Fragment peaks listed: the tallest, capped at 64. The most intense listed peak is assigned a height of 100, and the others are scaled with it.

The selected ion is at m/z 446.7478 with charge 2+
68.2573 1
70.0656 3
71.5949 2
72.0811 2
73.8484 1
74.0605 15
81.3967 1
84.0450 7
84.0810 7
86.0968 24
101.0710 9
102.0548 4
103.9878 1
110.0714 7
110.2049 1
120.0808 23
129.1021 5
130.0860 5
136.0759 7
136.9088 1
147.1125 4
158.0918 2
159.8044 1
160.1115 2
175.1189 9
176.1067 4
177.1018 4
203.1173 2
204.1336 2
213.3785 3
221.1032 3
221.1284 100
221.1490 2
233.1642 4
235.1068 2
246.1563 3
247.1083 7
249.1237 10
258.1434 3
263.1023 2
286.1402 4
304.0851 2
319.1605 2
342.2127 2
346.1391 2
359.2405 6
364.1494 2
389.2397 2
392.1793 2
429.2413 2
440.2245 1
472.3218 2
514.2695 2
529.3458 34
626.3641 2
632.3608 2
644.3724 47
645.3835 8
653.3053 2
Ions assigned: y1+ (175.1189); y2+ (246.1563); y3+ (359.2405); y4+ (472.3218); y5+ (529.3458); y6+ (644.3724); b2+ (249.1237); b3+ (364.1494); y1-NH3+ (158.0918); y3-NH3+ (342.2127); y6-H2O+ (626.3641); b3-H2O+ (346.1391); a1+ (74.0605); a2+ (221.1284); internal FD-CO (235.1068); internal FD (263.1023); internal DGL (286.1402); immonium L/I (86.0968); immonium F (120.0808)
Top candidate: TFDGLLAR
Confidence: 0.99
Molecular formula: C40H65N11O12; Calculated monoisotopic mass: 891.4814 Da; Intensity explained: 69%; Bonds covered: 6 of 7; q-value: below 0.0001; Measured neutral mass: 891.481 Da; Residues the ladder does not order: T1-F2

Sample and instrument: Source species: Maribacter sp. MAR_2009_72. Conditions of this sample: strain: MAR_2009_72 (DSM 29384); material: cells; medium: HaHa_100V with 0.3 g/L casamino acids; treatment: galactose; dose: 2 g/L; time: harvest at OD600 0.25. The peptides come from proteins digested with trypsin. The spectra come from Q Exactive HF, and fragmentation was by HCD.